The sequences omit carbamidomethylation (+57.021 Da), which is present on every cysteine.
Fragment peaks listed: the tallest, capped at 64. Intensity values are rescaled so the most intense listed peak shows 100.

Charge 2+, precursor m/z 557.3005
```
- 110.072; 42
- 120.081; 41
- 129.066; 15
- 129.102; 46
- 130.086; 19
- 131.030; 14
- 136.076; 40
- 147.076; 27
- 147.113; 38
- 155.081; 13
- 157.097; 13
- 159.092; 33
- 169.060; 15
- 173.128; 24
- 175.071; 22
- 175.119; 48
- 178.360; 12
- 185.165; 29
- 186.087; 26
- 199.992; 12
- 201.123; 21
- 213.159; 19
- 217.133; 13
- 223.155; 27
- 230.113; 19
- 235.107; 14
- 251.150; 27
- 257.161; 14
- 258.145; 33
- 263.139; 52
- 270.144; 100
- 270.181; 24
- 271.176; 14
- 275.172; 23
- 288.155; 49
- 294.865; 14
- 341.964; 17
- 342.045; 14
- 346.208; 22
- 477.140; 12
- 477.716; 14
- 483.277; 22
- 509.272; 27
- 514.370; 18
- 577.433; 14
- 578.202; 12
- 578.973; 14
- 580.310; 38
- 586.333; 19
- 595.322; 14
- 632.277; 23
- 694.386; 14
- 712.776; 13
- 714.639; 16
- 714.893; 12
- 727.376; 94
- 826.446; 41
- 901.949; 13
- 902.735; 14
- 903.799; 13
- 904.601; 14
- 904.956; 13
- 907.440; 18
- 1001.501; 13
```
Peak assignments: 147.113 (y1), 275.172 (y2), 346.208 (y3), 509.272 (y4), 580.310 (y5), 727.376 (y6), 826.446 (y7), 175.071 (b2), 288.155 (b3), 129.102 (y1-H2O), 130.086 (y1-NH3), 257.161 (y2-H2O), 258.145 (y2-NH3), 270.144 (b3-H2O), 147.076 (a2), 120.081 (imm F), 136.076 (imm Y)
Match: SSLVFAYAQK, probability 0.99
Formula: C52H80N12O15; Calculated monoisotopic mass: 1112.5866 Da; Precursor mass error: -0.1 ppm; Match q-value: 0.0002; Protein: Presequence protease, mitochondrial (A0A0F7SL97); Taxon: Phaffia rhodozyma; Observed mass: 1112.586 Da

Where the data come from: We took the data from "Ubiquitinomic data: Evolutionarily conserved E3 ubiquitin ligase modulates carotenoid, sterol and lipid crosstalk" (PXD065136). Taxon: Phaffia rhodozyma. The proteins were cleaved with trypsin. Data were collected with HCD fragmentation on Q Exactive HF-X.